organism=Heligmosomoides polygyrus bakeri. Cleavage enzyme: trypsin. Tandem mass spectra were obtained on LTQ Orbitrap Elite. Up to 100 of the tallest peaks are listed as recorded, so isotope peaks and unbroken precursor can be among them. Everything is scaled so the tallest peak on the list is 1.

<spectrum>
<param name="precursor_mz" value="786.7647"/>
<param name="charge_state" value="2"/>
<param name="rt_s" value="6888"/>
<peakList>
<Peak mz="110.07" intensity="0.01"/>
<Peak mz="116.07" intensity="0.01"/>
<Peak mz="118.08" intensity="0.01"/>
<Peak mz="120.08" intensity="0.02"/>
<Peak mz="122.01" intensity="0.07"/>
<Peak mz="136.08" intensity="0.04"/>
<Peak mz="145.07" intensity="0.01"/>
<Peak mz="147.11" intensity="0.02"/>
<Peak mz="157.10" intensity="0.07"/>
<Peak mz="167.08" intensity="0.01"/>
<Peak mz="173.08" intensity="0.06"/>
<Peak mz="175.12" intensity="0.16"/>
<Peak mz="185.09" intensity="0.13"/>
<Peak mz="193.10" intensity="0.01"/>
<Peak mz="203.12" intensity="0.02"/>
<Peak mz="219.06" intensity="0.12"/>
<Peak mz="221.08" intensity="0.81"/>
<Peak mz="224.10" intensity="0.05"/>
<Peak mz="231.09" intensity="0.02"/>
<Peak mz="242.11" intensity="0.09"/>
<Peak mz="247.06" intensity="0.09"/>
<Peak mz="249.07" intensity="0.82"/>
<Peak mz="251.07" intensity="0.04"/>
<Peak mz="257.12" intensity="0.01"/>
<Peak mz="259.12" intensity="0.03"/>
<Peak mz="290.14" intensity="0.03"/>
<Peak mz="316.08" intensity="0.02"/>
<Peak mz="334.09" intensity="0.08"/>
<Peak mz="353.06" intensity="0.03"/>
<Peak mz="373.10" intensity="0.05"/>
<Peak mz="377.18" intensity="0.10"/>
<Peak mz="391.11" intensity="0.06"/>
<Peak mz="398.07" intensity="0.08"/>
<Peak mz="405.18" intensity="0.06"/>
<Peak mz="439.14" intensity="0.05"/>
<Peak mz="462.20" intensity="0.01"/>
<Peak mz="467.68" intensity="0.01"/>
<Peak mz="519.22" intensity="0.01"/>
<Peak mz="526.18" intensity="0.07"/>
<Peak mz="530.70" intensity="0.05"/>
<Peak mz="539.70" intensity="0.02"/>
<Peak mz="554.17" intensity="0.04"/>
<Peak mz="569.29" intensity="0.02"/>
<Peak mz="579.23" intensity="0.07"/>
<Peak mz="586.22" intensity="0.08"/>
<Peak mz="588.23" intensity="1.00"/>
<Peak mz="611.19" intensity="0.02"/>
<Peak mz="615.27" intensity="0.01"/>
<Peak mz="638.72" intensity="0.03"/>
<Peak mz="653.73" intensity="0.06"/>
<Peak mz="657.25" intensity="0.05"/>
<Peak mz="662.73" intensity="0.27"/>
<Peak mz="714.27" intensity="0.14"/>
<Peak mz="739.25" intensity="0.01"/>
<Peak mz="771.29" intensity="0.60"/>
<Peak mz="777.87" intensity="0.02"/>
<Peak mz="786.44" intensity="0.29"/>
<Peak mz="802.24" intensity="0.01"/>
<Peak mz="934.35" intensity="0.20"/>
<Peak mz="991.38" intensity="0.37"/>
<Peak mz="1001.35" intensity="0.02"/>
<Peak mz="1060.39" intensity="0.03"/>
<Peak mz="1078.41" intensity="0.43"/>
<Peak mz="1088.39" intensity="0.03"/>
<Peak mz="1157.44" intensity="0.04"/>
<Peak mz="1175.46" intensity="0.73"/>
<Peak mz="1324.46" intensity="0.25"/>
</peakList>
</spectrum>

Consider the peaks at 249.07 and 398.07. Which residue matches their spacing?
The spacing of 149.00 matches cysteine (C) with methylthio (MMTS) blocking, whose residue mass is 149.00.

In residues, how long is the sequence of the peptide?
It has 14 residues.

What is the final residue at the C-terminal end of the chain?
R, that is, arginine.

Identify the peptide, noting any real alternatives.
C[Methylthio]VC[Methylthio]PSGYGGAFC[Methylthio]DR (prob. 99%)

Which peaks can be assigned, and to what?
m/z 175.12: y1
m/z 439.14: y3
m/z 586.22: y4
m/z 657.25: y5
m/z 714.27: y6
m/z 771.29: y7
m/z 934.35: y8
m/z 467.68: y8^2+
m/z 991.38: y9
m/z 1078.41: y10
m/z 539.70: y10^2+
m/z 1175.46: y11
m/z 588.23: y11^2+
m/z 1324.46: y12
m/z 662.73: y12^2+
m/z 249.07: b2
m/z 398.07: b3
m/z 802.24: b7
m/z 1060.39: y10-18
m/z 530.70: y10-18^2+
m/z 1157.44: y11-18
m/z 579.23: y11-18^2+
m/z 653.73: y12-18^2+
m/z 122.01: a1
m/z 221.08: a2
m/z 157.10: PS-28 internal
m/z 167.08: PS-18 internal
m/z 185.09: PS internal
m/z 219.06: C[Methylthio]P-28 internal
m/z 224.10: PSG-18 internal
m/z 242.11: PSG internal
m/z 247.06: C[Methylthio]P internal
m/z 316.08: C[Methylthio]PS-18 internal
m/z 334.09: C[Methylthio]PS internal
m/z 391.11: C[Methylthio]PSG internal
m/z 405.18: PSGY internal
m/z 462.20: PSGYG internal
m/z 519.22: PSGYGG internal
m/z 120.08: immonium F
m/z 136.08: immonium Y

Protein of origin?
Zinc metalloproteinase (HPBE_LOCUS20592, A0A183GE59), residues 323 to 336.

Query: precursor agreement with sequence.
Taking 786.7652 as the calculated m/z, the error equals -0.6 ppm.

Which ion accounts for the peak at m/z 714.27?
m/z 714.27: y6, the last 6 residues (GAFCDR), charge 1+.